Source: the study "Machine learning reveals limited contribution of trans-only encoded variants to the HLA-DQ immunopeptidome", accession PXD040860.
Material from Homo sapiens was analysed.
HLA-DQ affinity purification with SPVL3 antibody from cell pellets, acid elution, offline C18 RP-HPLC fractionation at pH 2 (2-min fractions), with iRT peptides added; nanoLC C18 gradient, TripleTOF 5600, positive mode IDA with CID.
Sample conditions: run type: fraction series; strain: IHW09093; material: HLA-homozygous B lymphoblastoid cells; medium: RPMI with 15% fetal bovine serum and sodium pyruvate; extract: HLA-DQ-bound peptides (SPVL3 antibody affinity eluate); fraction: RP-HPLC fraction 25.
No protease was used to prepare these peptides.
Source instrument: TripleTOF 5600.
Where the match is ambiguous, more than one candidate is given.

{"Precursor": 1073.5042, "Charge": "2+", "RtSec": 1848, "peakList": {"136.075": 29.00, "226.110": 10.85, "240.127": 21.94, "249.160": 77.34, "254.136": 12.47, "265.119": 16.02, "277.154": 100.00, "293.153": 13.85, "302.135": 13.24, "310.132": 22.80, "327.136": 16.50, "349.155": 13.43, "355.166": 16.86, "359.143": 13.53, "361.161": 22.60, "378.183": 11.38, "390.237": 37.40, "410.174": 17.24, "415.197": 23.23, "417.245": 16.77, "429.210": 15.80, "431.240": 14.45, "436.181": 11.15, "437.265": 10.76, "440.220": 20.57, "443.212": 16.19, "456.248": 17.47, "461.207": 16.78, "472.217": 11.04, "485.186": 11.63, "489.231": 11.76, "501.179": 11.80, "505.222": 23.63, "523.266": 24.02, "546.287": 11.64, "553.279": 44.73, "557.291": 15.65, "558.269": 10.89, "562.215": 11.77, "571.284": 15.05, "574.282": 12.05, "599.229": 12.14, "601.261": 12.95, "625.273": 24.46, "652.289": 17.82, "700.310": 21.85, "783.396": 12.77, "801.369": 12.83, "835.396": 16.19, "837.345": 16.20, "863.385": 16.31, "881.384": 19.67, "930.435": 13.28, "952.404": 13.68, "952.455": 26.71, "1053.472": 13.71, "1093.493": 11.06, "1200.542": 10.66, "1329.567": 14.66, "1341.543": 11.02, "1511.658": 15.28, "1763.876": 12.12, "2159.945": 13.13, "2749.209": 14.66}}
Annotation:
| m/z | ion |
|---|---|
| 625.273 | y5 |
| 1053.472 | y9 |
| 1200.542 | y10 |
| 1329.567 | y11 |
| 277.154 | b2 |
| 390.237 | b3 |
| 249.160 | a2 |
| 440.220 | LYY internal |
| 700.310 | PTEKDE internal |
| 136.075 | immonium Y |
Top candidate: YLLYYTEFTPTEKDEYA
Reliability: highly likely
Other contenders: -
Chemical formula: C102H140N18O33
Matched intensity: 29%
Bonds covered: 6 of 16
Stretches of unproven order: Y1-L2, Y4-T6, T9-E12, K13-A17